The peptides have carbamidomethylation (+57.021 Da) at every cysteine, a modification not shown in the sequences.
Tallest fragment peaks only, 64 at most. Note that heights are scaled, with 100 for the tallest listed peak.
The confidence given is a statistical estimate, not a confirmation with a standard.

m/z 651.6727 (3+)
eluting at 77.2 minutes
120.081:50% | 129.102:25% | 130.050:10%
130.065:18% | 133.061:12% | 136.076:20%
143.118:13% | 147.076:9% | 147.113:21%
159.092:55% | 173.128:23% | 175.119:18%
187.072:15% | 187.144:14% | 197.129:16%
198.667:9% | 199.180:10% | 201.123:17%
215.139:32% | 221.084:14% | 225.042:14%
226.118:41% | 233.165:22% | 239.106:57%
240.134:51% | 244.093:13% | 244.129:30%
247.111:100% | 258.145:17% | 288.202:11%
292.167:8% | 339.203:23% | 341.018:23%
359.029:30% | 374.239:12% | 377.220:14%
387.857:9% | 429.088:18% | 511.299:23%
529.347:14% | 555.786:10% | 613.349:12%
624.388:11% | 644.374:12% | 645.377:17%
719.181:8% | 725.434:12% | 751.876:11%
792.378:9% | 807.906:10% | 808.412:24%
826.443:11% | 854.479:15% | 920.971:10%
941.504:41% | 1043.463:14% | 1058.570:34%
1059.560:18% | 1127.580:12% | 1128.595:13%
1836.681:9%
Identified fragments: 147.113 = y1; 374.239 = y3; 511.299 = y4; 624.388 = y5; 725.434 = y6; 854.479 = y7; 941.504 = y8; 1127.580 = y9; 807.906 = y14++; 339.203 = b3; 826.443 = b8; 129.102 = y1-H2O; 555.786 = y9-NH3++; 808.412 = b8-H2O; 240.134 = int IGS-H2O; 258.145 = int IGS; 159.092 = imm W
Sequence: IPQIGSTEWSETLHNLK (very high, 99%)
Mods: none | Elemental formula: C87H137N23O28 | Monoisotopic mass: 1952.0003 Da | Share of listed intensity explained: 30% | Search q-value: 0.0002 | Organism: Homo sapiens | Observed mass: 1951.996 Da | Termini: one end was not made by the enzyme | Order not shown by the fragments: I1-Q3, I4-E8, N15-L16

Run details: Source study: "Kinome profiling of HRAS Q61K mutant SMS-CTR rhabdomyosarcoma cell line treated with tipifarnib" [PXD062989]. Biological source: Homo sapiens. Recorded for this sample: strain: SMS-CTR; material: rhabdomyosarcoma cell line; genotype: HRAS Q61K mutant; extract: multiplexed kinase inhibitor bead enrichment. Digestion was done with trypsin. The instrument was Q Exactive HF, and the fragmentation method was HCD.